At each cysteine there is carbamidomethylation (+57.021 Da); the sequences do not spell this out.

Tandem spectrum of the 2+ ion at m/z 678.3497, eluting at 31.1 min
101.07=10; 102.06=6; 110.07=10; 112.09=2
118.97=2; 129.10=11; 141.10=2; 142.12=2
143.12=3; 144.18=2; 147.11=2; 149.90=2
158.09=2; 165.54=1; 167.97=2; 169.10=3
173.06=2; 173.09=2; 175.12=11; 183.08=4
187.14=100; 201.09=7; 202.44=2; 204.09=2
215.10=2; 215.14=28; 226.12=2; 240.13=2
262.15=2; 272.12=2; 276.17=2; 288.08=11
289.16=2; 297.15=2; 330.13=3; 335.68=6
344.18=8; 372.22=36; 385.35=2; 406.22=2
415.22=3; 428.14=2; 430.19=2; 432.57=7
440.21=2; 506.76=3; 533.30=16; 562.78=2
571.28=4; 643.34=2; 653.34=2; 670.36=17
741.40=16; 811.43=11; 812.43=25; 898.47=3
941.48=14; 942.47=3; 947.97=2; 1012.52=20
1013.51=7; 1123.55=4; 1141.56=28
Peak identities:
immonium E: 102.06
immonium H: 110.07
immonium R-NH3: 112.09
y(1)-NH3: 158.09
int(EA-CO): 173.09
y(1): 175.12
int(EA-H2O): 183.08
a(2): 187.14
int(EA): 201.09
b(2): 215.14
int(AEA): 272.12
y(2): 276.17
int(EAE): 330.13
y(6)++: 335.68
b(3): 344.18
b(4): 415.22
y(10)++: 506.76
y(5): 533.30
y(11)++: 571.28
y(6)-NH3: 653.34
y(6): 670.36
y(7): 741.40
y(8): 812.43
y(9): 941.48
y(10): 1012.52
y(11)-H2O: 1123.55
y(11): 1141.56
Hits:
1. TIEAEAAHGTVTR | almost certain
Modifications: none; Chemical formula: C56H94N18O21; Mass error: +0.6 ppm; Bond coverage: 9 of 12; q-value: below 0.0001; Organism: Mus musculus; Order taken from the database: T1-I2, G9-V11

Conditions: The sample comes from Mus musculus. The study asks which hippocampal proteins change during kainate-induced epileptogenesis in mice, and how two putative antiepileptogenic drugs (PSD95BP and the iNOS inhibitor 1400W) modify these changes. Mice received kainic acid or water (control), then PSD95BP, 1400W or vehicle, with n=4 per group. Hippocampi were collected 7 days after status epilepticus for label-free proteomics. Experimental condition: strain: C57BL/6J; material: hippocampus; time: 7 days after status epilepticus induction. Digestion of the proteins employed trypsin. MS/MS acquired on Q Exactive.